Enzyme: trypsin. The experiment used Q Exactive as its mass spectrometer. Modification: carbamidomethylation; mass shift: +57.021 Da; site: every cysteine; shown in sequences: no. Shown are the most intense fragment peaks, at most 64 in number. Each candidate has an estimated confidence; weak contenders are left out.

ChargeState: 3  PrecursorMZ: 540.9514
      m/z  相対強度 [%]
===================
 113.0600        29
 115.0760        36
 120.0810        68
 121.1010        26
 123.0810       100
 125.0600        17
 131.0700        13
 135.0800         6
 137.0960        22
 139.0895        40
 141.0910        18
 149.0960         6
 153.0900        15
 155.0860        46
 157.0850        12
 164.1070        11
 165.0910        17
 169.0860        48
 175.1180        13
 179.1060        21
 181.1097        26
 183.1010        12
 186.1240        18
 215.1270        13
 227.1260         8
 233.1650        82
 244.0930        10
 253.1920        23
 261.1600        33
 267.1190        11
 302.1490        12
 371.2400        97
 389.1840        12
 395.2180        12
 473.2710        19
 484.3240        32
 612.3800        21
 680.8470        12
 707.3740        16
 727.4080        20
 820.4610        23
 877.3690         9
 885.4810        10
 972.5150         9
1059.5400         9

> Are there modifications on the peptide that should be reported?
Modifications to report: none.

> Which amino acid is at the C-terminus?
Arginine, i.e. R.

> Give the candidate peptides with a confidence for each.
FLPGFSSSADQLPVR
Chance of being right: 99%

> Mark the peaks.
y1 +R = 175.1180 | y3 +PV = 371.2400 | y3++ = 186.1240 | y4 +L = 484.3240 | y5 +Q = 612.3800 | y6 +D = 727.4080 | y8 +SA = 885.4810 | y9 +S = 972.5150 | y10 +S = 1059.5400 | y13++ +PGF = 680.8470 | b2 +FL = 261.1600 | a2 = 233.1650 | internal PGF = 302.1490 | internal PGFS = 389.1840 | imm F = 120.0810

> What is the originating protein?
Vitellogenin-A2 (P18709), residues 499 to 513 (shared; other genes: 1).

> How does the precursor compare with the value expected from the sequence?
The mass error is +1.0 ppm, as the calculated m/z is 540.9509.

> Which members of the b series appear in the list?
b2.